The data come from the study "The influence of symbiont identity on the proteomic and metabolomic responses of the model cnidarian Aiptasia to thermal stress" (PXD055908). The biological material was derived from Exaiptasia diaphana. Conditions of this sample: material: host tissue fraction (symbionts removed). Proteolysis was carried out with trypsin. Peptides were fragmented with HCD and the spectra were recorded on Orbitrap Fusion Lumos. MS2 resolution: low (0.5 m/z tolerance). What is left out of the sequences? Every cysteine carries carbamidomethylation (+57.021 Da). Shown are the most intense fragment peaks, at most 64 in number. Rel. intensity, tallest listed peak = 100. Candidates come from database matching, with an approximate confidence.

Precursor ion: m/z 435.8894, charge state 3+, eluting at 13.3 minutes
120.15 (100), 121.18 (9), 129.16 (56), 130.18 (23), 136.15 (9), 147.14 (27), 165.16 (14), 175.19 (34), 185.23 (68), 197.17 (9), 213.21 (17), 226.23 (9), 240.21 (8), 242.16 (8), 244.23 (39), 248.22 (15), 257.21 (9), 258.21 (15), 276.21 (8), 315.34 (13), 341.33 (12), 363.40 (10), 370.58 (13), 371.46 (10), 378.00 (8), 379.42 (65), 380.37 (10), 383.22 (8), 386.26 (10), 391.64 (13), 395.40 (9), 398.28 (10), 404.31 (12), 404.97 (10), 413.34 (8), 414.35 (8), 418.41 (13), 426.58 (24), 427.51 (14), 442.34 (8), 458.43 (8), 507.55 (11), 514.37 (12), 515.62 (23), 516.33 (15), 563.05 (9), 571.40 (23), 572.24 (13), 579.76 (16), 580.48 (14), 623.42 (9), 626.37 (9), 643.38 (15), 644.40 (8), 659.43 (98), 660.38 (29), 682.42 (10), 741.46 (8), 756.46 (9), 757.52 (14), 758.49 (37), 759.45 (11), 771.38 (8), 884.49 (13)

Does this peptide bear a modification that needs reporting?
The answer is no.

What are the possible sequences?
FQDRENQLQK
Confidence in the match: secure
Runners-up: none found

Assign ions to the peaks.
m/z 147.14: y1
m/z 458.43: y7²⁺
m/z 579.76: y9²⁺
m/z 276.21: b2
m/z 129.16: y1-H2O
m/z 248.22: a2
m/z 258.21: b2-H2O or y2-NH3
m/z 516.33: y4 or b8²⁺
m/z 120.15: imm F

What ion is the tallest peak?
mz=120.15; ion=imm F; description=the immonium ion of phenylalanine

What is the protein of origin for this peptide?
Uncharacterized protein (A0A913XCH2), residues 2558 to 2567; number of other genes with the same peptide: 1.

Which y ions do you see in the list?
y1, y7 and y9.